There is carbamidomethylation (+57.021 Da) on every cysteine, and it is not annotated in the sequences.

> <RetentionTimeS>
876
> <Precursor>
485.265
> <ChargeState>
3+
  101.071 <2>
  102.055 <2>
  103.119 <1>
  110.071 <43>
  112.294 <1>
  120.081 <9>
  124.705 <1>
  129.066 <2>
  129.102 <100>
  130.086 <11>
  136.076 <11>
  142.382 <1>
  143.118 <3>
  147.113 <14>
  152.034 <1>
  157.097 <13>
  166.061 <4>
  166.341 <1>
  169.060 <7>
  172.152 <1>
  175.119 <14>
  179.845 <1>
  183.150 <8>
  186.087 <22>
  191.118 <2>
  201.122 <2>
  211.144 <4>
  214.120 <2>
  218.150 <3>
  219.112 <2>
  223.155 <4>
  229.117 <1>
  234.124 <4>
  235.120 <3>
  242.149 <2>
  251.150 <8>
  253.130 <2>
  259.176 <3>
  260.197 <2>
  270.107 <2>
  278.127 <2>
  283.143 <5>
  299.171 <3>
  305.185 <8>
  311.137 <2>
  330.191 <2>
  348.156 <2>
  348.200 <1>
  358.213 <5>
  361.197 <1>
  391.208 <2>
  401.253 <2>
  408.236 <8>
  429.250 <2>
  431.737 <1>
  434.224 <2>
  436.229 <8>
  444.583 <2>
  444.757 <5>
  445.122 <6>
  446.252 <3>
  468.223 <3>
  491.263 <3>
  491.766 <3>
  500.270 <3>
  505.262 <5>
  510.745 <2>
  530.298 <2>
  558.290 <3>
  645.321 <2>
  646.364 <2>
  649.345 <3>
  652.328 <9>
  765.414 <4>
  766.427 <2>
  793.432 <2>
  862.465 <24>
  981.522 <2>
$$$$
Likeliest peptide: GVGQIHPIFAESAK
Reliability: 0.99
Molecular formula: C66H104N18O19
Calculated monoisotopic mass: 1452.7725 Da
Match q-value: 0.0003
Precursor neutral mass: 1452.773 Da
Stretches of unproven order: G1-V2, Q4-I5
Marked peaks: imm Q 101.071; imm E 102.055; imm H 110.071; imm F 120.081; a2 129.102; y1-NH3 130.086; y1 147.113; b2 157.097; int PI-CO 183.150; int GQ 186.087; int FA-CO 191.118; y2-NH3 201.122; int PI 211.144; b3 214.120; y2 218.150; int FA 219.112; int IH-CO 223.155; int HP 235.120; int QI 242.149; int IH 251.150; y5++ 253.130; int GQI 299.171; y3 305.185; int FAE 348.156; int IHP 348.200; int PIF 358.213; int PIFA 429.250; y8++ 431.737; y4 434.224; int GQIH 436.229; y9-H2O++ 491.263; y9-H2O++ 13C 491.766; y9++ 500.270; y5 505.262; int PIFAE 558.290; int PIFAES 645.321; y12++ 649.345; y6 652.328; y7 765.414; y8 862.465; y9-H2O 981.522

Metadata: Digestion was done with trypsin. Instrument used: Q Exactive. Fragmentation used: HCD.